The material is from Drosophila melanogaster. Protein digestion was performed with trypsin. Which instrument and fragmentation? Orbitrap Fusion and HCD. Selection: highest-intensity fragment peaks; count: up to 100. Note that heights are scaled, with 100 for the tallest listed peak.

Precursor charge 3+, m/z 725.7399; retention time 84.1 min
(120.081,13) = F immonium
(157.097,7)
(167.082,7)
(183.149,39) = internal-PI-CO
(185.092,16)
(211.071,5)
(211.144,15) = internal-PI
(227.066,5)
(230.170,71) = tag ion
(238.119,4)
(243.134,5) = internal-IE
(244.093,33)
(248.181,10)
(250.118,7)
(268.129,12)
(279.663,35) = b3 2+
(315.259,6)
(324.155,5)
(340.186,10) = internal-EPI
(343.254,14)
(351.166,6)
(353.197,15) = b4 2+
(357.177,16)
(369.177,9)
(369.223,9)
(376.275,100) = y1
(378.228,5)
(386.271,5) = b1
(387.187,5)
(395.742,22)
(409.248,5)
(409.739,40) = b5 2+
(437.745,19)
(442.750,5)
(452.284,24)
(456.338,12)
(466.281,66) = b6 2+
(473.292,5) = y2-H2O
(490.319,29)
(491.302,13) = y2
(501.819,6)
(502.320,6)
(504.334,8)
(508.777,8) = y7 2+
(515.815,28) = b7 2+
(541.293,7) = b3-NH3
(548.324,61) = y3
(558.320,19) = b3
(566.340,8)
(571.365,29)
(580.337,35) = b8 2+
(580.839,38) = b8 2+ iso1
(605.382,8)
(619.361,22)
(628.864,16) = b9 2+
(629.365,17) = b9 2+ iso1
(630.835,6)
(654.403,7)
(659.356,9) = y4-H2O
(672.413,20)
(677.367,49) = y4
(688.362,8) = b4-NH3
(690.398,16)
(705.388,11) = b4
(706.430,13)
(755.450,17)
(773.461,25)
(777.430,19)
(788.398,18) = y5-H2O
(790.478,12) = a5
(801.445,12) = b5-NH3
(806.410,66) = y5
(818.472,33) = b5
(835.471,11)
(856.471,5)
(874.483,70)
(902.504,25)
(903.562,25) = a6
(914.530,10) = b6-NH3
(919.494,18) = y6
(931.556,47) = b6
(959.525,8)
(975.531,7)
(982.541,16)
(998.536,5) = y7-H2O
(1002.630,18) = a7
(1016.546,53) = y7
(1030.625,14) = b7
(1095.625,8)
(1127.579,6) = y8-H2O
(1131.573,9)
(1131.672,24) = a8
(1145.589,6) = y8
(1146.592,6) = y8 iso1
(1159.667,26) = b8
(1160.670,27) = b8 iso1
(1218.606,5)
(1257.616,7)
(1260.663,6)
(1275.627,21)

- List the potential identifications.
  [TMT6plex]-RGDFLLVEPIEEGDK[TMT6plex]
Confidence: near certain